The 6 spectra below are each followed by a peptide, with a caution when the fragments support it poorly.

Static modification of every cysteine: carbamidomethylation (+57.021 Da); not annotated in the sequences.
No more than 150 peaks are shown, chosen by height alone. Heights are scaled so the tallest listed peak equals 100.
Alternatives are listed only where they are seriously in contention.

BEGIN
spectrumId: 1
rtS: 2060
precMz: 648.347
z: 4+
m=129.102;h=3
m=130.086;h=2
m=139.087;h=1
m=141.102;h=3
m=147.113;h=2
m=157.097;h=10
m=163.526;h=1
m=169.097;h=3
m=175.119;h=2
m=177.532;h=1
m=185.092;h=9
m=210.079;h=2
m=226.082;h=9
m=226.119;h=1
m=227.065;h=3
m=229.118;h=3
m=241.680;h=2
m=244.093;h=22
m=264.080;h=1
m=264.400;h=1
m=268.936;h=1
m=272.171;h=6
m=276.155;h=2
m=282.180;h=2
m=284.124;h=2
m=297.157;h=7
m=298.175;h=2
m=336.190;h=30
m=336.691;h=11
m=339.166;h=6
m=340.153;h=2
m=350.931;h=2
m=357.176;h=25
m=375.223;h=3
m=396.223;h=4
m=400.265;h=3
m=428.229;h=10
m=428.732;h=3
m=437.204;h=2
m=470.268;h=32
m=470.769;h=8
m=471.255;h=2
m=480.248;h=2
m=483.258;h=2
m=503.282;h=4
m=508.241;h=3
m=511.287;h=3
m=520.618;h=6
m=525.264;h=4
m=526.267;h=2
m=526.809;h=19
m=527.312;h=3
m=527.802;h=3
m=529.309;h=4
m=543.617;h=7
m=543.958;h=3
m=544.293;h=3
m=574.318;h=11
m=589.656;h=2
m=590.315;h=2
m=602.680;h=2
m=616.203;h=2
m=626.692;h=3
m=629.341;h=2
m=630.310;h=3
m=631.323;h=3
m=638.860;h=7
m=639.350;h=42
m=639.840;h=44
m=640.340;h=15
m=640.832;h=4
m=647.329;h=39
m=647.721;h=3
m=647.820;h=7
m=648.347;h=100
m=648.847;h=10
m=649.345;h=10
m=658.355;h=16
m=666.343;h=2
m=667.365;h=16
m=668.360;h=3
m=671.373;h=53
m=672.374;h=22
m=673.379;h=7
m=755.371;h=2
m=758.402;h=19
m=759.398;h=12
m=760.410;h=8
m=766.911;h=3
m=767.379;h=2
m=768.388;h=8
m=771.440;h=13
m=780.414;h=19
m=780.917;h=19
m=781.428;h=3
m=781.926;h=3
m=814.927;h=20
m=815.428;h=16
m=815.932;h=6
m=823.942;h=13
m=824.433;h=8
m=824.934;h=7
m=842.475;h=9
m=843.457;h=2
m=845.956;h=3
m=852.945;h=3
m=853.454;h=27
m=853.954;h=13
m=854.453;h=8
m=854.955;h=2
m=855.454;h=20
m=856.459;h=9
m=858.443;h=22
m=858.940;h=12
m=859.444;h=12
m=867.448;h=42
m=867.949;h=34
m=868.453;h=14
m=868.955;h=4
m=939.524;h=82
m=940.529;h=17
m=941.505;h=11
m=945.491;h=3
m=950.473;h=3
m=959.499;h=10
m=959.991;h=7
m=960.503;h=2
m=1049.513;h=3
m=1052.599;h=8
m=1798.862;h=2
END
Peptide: [Carbamyl]-TTAVALAYGIYKQDLPALEEKPR (0.90)
Fragment ions:
175.119 → y1
272.171 → y2
282.180 → int LPA
357.176 → int QDL
400.265 → y3
470.268 → y8 2+
470.769 → y8 2+ isotope
526.809 → y9 2+
527.312 → y9 2+ isotope
529.309 → y4
639.350 → b12-H2O 2+
639.840 → b12-NH3 2+
640.340 → b12-NH3 2+ isotope
658.355 → y5
668.360 → int PALEEK
671.373 → b7
672.374 → b7 isotope
673.379 → b7 2nd isotope
771.440 → y6
842.475 → y7
939.524 → y8
940.529 → y8 isotope
1052.599 → y9

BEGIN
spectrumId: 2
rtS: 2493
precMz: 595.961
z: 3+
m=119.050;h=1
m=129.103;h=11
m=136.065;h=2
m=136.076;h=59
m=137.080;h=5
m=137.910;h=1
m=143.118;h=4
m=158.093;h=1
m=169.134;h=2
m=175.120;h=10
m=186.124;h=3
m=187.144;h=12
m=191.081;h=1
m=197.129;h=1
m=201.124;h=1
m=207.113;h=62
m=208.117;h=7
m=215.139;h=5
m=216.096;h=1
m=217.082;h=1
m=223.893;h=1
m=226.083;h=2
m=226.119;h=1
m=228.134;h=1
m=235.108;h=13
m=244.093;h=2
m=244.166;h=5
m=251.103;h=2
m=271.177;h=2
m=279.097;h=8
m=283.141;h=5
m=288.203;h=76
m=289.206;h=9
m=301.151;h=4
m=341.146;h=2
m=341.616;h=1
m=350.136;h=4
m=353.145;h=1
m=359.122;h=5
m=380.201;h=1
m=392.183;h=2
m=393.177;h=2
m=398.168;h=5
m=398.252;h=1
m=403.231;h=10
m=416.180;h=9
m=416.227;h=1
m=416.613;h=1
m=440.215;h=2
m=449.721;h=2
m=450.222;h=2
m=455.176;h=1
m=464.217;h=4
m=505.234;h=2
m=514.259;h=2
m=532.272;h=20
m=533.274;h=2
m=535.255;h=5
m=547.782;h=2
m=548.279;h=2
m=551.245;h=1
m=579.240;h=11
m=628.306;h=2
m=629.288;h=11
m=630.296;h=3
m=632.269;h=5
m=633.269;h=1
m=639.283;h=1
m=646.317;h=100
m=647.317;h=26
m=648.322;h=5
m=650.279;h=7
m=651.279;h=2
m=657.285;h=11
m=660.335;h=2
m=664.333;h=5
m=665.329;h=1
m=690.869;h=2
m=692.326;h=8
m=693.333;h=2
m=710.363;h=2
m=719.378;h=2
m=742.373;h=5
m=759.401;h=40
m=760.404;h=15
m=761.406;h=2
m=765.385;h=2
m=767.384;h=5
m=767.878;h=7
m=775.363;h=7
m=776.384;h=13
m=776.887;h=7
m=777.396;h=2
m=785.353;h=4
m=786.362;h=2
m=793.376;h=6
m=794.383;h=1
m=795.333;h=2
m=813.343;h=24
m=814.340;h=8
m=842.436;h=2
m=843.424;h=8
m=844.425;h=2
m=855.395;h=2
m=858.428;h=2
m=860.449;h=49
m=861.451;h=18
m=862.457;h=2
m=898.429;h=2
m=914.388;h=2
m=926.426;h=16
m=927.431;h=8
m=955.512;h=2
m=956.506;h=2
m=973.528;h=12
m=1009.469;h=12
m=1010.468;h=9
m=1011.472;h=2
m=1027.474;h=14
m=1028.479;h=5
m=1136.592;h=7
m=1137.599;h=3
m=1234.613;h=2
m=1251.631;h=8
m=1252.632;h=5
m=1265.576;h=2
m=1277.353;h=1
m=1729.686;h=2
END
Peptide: AYDGKDYLTLNEDLR (0.99)
Fragment ions:
136.076 → Y immonium
137.080 → Y immonium isotope
158.093 → y1-NH3
175.120 → y1
186.124 → int GK
187.144 → int LT-CO
197.129 → int LT-H2O
207.113 → a2
208.117 → a2 isotope
215.139 → int LT
216.096 → int NE-CO
226.083 → int NE-H2O
228.134 → int LN
235.108 → b2
244.093 → int NE
251.103 → int YD-CO
271.177 → y2-NH3
279.097 → int YD
288.203 → y2
289.206 → y2 isotope
301.151 → int DGK
350.136 → b3
359.122 → int NED
380.201 → y6 2+
392.183 → int DYL
398.168 → b7-H2O 2+
403.231 → y3
416.180 → int DGKD
464.217 → int YDGK
505.234 → b9-H2O 2+
514.259 → y4-H2O
532.272 → y4
533.274 → y4 isotope
535.255 → b5
628.306 → y5-H2O
629.288 → y5-NH3
630.296 → y5-NH3 isotope
632.269 → b6-H2O
633.269 → b6-H2O isotope
646.317 → y5
647.317 → y5 isotope
648.322 → y5 2nd isotope
650.279 → b6
651.279 → b6 isotope
692.326 → b12 2+
710.363 → y12-NH3 2+
742.373 → y6-NH3
759.401 → y6
760.404 → y6 isotope
761.406 → y6 2nd isotope
767.384 → y13-H2O 2+
767.878 → y13-NH3 2+
776.384 → y13 2+
776.887 → y13 2+ isotope
785.353 → a7
786.362 → a7 isotope
795.333 → b7-H2O
813.343 → b7
814.340 → b7 isotope
842.436 → y7-H2O
843.424 → y7-NH3
844.425 → y7-NH3 isotope
860.449 → y7
861.451 → y7 isotope
862.457 → y7 2nd isotope
898.429 → a8
926.426 → b8
927.431 → b8 isotope
973.528 → y8
1009.469 → b9-H2O
1010.468 → b9-H2O isotope
1011.472 → b9-H2O 2nd isotope
1027.474 → b9
1028.479 → b9 isotope
1136.592 → y9
1137.599 → y9 isotope
1251.631 → y10
1252.632 → y10 isotope

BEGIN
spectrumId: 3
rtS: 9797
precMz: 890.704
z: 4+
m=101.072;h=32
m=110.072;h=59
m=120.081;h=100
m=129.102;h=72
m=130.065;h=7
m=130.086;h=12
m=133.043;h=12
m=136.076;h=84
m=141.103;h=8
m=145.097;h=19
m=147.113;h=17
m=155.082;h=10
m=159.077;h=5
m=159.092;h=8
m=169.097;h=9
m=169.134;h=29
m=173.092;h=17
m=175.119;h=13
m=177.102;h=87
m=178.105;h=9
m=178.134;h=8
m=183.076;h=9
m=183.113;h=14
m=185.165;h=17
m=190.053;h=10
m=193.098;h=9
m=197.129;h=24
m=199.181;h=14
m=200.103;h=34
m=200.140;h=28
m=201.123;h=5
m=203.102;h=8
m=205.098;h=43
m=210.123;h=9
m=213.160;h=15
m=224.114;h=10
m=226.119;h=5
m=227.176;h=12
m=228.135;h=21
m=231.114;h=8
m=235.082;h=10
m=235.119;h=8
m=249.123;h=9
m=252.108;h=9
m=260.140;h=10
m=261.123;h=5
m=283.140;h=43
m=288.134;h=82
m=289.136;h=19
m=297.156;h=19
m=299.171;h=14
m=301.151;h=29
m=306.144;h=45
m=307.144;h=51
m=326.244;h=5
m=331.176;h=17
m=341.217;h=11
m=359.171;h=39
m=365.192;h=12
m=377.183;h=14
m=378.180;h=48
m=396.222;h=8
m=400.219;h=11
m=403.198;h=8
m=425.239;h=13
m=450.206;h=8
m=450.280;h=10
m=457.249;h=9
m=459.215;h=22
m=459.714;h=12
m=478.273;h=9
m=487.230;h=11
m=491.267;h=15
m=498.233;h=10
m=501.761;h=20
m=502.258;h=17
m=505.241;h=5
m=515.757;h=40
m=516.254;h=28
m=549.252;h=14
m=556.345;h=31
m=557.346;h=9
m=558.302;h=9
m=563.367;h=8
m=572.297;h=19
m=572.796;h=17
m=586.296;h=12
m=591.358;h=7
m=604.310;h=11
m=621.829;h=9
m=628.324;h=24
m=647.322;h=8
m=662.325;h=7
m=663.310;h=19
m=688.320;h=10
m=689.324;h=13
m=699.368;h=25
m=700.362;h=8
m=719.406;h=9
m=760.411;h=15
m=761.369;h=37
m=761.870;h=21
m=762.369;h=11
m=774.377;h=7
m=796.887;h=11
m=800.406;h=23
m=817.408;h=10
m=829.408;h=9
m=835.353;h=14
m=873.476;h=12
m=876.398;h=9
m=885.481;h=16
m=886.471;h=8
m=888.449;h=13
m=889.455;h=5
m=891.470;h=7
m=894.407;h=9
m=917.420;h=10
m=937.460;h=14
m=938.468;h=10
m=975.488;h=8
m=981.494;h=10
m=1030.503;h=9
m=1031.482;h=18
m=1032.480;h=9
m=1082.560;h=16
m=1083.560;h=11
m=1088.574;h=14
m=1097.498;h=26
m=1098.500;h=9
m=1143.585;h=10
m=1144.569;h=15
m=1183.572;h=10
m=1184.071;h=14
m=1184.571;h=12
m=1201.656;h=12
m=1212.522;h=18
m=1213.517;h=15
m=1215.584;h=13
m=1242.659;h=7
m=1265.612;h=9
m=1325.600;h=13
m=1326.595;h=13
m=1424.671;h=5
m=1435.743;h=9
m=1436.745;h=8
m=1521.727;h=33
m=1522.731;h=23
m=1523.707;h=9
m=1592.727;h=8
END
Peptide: GFTAQVIILNHPGQISAGYAPVLDCHTAHIACK (0.99)
Fragment ions:
101.072 → Q immonium
110.072 → H immonium
120.081 → F immonium
129.102 → y1-H2O
130.086 → y1-NH3
133.043 → C(cam) immonium
136.076 → Y immonium
141.103 → int AP-CO
145.097 → int TA-CO
147.113 → y1
155.082 → int PG
159.077 → int SA
169.097 → int AP
169.134 → int PV-CO
173.092 → int TA
177.102 → a2
178.105 → a2 isotope
183.113 → int IS-H2O
185.165 → int VI-CO
197.129 → int PV
199.181 → int II-CO
200.103 → int AQ
200.140 → int QV-CO
201.123 → int IS
205.098 → b2
213.160 → int VI
224.114 → int NH-CO
227.176 → int II
228.135 → int QV
231.114 → int FT-H2O
235.119 → int HP
249.123 → int FT
252.108 → int NH
283.140 → int PGQ
288.134 → b3-H2O
289.136 → b3-H2O isotope
299.171 → int AQV
301.151 → int TAQ
306.144 → b3
307.144 → y2
326.244 → int VII
341.217 → int QVI
359.171 → b4-H2O
365.192 → int LNH
377.183 → b4
378.180 → y3
396.222 → int PGQI
400.219 → int TAQV
425.239 → int PVLD
487.230 → b5-H2O
491.267 → y4
505.241 → b5
549.252 → y9 2+
586.296 → b6-H2O
604.310 → b6
628.324 → y5
663.310 → y11 2+
700.362 → b7-NH3
761.369 → y13 2+
761.870 → y13 2+ isotope
762.369 → y13 2+ 2nd isotope
796.887 → y14 2+
800.406 → y7
937.460 → y8
938.468 → y8 isotope
1097.498 → y9
1098.500 → y9 isotope
1183.572 → y22 2+
1184.071 → y22 2+ isotope
1184.571 → y22 2+ 2nd isotope
1212.522 → y10
1213.517 → y10 isotope
1325.600 → y11
1326.595 → y11 isotope
1424.671 → y12
1521.727 → y13
1522.731 → y13 isotope

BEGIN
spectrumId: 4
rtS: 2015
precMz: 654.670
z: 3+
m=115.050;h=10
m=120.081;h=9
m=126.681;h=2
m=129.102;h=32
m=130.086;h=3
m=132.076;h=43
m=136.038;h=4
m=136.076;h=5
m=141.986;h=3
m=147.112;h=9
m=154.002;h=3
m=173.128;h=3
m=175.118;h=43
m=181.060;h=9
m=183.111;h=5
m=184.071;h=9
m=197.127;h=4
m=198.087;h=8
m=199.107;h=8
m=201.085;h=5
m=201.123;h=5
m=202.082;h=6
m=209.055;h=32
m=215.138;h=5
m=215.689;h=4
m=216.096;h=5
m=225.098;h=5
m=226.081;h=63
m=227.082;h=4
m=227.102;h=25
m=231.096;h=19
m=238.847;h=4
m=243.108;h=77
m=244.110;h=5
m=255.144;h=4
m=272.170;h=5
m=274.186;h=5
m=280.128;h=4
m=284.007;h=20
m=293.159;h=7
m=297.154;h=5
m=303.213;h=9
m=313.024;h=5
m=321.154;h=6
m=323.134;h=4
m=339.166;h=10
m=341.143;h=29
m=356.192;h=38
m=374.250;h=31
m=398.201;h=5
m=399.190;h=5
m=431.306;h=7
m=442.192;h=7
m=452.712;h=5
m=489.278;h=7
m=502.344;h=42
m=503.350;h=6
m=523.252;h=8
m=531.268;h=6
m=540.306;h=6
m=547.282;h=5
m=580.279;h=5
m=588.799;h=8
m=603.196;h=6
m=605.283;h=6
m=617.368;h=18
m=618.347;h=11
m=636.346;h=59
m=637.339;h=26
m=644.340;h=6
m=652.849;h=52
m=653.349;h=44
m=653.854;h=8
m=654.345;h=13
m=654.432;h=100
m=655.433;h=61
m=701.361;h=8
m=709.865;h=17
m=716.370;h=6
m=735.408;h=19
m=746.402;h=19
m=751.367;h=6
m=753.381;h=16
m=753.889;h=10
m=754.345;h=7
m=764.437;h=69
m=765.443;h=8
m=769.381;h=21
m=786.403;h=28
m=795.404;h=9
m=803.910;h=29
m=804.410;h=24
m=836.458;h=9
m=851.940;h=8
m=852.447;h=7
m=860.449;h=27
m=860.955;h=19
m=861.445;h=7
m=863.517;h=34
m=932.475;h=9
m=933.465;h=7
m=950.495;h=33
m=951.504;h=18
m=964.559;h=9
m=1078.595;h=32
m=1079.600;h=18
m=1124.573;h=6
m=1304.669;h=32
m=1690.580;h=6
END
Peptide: unknown

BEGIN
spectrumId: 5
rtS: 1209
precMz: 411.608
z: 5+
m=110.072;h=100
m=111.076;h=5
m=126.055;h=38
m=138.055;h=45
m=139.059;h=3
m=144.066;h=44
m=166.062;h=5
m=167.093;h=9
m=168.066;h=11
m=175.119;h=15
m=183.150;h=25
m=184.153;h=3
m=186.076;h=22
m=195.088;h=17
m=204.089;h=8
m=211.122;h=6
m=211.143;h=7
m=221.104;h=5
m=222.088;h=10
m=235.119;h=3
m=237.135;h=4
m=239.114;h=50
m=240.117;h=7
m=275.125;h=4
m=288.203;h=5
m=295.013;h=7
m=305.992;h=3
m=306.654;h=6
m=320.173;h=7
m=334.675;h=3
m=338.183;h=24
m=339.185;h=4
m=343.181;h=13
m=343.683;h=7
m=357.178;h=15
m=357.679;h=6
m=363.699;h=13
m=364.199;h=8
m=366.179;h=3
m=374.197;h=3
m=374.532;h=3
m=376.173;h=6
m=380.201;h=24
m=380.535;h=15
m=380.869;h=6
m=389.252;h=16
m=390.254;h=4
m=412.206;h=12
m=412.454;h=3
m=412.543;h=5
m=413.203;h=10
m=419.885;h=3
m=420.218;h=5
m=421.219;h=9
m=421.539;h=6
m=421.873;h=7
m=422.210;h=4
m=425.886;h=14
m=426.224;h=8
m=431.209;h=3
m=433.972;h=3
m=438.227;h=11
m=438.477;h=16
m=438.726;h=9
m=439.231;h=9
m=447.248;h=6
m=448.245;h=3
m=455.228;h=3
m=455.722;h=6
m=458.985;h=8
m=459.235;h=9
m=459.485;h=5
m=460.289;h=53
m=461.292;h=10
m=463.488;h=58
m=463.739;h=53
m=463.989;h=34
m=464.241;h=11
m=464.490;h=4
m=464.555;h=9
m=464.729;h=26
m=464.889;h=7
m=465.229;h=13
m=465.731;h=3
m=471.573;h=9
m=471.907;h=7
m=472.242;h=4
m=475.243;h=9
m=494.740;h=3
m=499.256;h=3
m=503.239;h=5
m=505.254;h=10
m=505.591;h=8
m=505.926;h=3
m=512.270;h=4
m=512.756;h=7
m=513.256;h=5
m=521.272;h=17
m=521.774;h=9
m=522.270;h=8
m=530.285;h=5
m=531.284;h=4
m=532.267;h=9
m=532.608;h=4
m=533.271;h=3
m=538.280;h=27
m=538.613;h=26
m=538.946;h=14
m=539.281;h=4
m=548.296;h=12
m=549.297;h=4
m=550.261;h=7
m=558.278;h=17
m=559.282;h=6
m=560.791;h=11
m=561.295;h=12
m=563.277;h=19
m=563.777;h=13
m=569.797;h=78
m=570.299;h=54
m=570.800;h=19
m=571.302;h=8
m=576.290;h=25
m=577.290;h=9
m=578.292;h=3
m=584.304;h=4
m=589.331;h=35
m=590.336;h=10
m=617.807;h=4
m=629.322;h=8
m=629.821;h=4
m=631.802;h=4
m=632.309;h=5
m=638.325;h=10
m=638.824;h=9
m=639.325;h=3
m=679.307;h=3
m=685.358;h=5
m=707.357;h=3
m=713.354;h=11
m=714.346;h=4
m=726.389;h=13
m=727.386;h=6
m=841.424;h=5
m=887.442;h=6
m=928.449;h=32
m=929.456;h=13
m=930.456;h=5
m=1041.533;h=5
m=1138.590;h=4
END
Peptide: [Carbamyl]-KTHMTHHPISDHEATLR (0.99)
Fragment ions:
110.072 → H immonium
111.076 → H immonium isotope
175.119 → y1
288.203 → y2
357.178 → y15 5+
363.699 → y6 2+
364.199 → y6 2+ isotope
376.173 → int THH
380.201 → y10 3+
380.535 → y10 3+ isotope
380.869 → y10 3+ 2nd isotope
389.252 → y3
390.254 → y3 isotope
413.203 → int PISD
425.886 → y11 3+
426.224 → y11 3+ isotope
455.722 → y8-H2O 2+
460.289 → y4
461.292 → y4 isotope
464.729 → y8 2+
465.229 → y8 2+ isotope
465.731 → y8 2+ 2nd isotope
471.573 → y12 3+
471.907 → y12 3+ isotope
472.242 → y12 3+ 2nd isotope
505.254 → y13 3+
505.591 → y13 3+ isotope
505.926 → y13 3+ 2nd isotope
512.270 → y9-H2O 2+
512.756 → y9-NH3 2+
513.256 → y9-NH3 2+ isotope
521.272 → y9 2+
521.774 → y9 2+ isotope
550.261 → int PISDH
560.791 → y10-H2O 2+
561.295 → y10-H2O 2+ isotope
569.797 → y10 2+
570.299 → y10 2+ isotope
570.800 → y10 2+ 2nd isotope
571.302 → y10 2+ 3rd isotope
589.331 → y5
590.336 → y5 isotope
629.322 → y11-H2O 2+
629.821 → y11-H2O 2+ isotope
638.325 → y11 2+
638.824 → y11 2+ isotope
639.325 → y11 2+ 2nd isotope
679.307 → int PISDHE
726.389 → y6
841.424 → y7
928.449 → y8
929.456 → y8 isotope
930.456 → y8 2nd isotope
1041.533 → y9
1138.590 → y10

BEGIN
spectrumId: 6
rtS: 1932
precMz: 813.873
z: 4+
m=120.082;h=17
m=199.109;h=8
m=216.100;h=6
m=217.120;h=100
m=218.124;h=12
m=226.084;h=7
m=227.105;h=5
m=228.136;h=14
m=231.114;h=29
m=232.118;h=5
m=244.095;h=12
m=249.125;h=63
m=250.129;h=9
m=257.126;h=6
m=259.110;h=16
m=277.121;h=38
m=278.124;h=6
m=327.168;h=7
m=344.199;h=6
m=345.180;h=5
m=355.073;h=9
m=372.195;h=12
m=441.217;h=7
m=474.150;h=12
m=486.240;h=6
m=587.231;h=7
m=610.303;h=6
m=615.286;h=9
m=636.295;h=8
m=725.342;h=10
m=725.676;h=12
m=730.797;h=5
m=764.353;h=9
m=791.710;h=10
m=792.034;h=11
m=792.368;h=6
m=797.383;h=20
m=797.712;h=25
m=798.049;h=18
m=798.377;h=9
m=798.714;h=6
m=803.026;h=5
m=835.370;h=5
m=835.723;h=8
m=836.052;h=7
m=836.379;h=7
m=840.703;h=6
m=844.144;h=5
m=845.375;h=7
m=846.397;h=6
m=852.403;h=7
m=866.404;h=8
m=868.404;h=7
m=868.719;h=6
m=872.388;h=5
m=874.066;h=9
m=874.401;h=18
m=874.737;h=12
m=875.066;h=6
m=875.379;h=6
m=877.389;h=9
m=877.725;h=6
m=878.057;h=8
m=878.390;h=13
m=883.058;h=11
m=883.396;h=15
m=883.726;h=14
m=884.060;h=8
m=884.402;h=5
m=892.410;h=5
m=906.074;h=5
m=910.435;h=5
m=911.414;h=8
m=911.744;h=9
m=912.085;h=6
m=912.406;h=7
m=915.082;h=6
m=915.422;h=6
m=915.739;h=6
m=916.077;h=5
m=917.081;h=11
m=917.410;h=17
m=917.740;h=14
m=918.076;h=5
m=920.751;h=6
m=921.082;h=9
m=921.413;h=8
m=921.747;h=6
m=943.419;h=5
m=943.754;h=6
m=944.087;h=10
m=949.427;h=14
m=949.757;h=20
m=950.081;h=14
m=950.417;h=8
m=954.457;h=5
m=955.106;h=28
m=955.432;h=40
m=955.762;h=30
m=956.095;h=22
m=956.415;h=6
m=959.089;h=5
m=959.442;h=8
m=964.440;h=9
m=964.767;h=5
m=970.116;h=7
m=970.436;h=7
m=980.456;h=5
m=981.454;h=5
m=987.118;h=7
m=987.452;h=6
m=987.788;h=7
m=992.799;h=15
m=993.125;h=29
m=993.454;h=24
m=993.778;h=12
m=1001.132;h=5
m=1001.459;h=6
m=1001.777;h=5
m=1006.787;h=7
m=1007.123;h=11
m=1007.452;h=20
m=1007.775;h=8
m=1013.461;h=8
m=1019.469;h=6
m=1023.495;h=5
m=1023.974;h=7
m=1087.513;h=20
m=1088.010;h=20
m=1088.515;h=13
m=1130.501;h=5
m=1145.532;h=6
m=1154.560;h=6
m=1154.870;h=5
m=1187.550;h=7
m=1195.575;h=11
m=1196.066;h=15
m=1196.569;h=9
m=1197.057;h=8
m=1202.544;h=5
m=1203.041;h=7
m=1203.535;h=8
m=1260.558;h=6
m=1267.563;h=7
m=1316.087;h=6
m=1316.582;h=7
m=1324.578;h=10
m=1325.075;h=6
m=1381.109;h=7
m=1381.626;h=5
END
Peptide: EFLNEDDPEEKGDKNQQQQQNQHQQPT (0.99)
Fragment ions:
120.082 → F immonium
199.109 → y2-H2O
216.100 → int NE-CO
217.120 → y2
218.124 → y2 isotope
226.084 → int NE-H2O
227.105 → int PE
228.136 → int LN
244.095 → int NE
249.125 → a2
250.129 → a2 isotope
257.126 → int QQ
259.110 → b2-H2O
277.121 → b2
278.124 → b2 isotope
327.168 → y3-H2O
345.180 → y3
372.195 → b3-H2O
474.150 → int NEDD
486.240 → b4-H2O
610.303 → y5
615.286 → b5-H2O
636.295 → y16 3+
797.383 → y20 3+
797.712 → y20 3+ isotope
798.049 → y20 3+ 2nd isotope
798.377 → y20 3+ 3rd isotope
835.370 → y7-NH3
835.723 → y21 3+
836.052 → y21 3+ isotope
852.403 → y7
872.388 → b15-NH3 2+
874.066 → y22 3+
874.401 → y22 3+ isotope
874.737 → y22 3+ 2nd isotope
875.066 → y22 3+ 3rd isotope
917.081 → y23 3+
917.410 → y23 3+ isotope
917.740 → y23 3+ 2nd isotope
918.076 → y23 3+ 3rd isotope
955.106 → y24 3+
970.116 → b24 3+
980.456 → y8
981.454 → y8 isotope
992.799 → y25 3+
993.125 → y25 3+ isotope
993.454 → y25 3+ 2nd isotope
1195.575 → y20 2+

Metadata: The sample was obtained from Homo sapiens. Which fragmentation method? HCD.